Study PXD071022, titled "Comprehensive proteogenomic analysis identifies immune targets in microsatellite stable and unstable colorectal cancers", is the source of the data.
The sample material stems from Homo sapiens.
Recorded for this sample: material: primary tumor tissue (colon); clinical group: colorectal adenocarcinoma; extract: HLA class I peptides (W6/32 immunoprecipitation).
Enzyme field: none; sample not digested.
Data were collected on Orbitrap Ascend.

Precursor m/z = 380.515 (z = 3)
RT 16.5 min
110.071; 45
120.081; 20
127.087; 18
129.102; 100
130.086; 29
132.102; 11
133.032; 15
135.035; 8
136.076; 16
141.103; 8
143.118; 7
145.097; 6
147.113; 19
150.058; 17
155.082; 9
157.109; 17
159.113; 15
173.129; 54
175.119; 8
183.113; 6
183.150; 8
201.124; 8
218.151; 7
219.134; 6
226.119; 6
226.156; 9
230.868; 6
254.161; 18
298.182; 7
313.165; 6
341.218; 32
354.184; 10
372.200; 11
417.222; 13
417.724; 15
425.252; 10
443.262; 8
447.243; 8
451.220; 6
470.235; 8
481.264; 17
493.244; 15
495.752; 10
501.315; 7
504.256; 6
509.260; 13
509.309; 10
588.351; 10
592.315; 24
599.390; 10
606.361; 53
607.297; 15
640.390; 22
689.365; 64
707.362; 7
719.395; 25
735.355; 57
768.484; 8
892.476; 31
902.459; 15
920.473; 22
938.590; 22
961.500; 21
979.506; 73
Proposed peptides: {"RSPEHQPSAM": "highly likely, 90%"}
Modifications: none
Theoretical neutral mass: 1138.5189 Da
Explained intensity: 13%
Bonds covered: 4 of 9
Order taken from the database: R1-E4, P7-A9
Labelled peaks: 735.36 -> b6 | 110.07 -> Imm-H | 150.06 -> y1 | 607.30 -> b5 | 470.24 -> b4 | 707.36 -> a6 | 451.22 -> b8-H2O 2+